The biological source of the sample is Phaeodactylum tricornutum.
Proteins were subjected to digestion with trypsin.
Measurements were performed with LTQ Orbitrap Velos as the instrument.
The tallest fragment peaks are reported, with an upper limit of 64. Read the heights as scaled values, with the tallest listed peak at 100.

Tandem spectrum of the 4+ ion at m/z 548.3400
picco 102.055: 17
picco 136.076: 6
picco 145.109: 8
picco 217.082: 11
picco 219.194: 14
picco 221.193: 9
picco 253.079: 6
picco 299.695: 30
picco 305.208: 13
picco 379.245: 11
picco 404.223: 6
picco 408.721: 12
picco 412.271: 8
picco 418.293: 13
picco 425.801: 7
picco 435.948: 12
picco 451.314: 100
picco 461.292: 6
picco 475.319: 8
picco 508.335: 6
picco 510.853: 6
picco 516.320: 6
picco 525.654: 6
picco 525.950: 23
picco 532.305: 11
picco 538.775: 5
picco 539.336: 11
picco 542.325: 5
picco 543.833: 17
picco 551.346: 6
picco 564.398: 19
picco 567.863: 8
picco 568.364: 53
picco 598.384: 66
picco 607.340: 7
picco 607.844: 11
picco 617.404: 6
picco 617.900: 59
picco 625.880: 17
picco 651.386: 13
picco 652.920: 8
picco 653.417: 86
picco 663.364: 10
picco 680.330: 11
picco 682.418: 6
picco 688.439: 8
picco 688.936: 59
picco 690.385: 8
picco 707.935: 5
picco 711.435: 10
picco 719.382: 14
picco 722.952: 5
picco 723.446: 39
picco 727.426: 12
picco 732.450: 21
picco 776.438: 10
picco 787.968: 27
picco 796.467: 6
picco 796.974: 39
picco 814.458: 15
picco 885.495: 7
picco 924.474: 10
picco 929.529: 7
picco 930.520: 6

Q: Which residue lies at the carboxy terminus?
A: It is lysine (K).

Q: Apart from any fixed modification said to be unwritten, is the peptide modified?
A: The answer is yes: an iTRAQ 8-plex tag on the N-terminus, an iTRAQ 8-plex tag on K1 and an iTRAQ 8-plex tag on K12.

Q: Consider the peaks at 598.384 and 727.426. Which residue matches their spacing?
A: A gap of 129.042 fits glutamate (E), residue mass 129.043.

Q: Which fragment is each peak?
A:
102.06 → imm E
217.08 → internal SE
299.70 → y2 2+
425.80 → b2 2+
451.31 → y1
510.85 → b4 2+
543.83 → parent-H2O 4+
568.36 → b5 2+
598.38 → y2
617.90 → b6 2+
653.42 → b7 2+
688.94 → b8 2+
723.45 → b9-H2O 2+
727.43 → y3
732.45 → b9 2+
787.97 → b10-H2O 2+
796.97 → b10 2+
814.46 → y4
885.50 → y5

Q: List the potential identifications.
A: [iTRAQ8plex]-K[iTRAQ8plex]IGLDVAASEFK[iTRAQ8plex]
Estimated confidence: 0.99
Other possibilities: nothing close

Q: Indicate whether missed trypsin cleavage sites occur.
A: 1, located after K1.

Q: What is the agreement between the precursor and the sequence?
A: Referenced to the computed m/z of 548.3370, the error is +5.5 ppm.

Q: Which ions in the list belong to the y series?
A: y1, y2, y3, y4 and y5.

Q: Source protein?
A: phosphopyruvate hydratase (Q5WQL9), residues 225 to 236.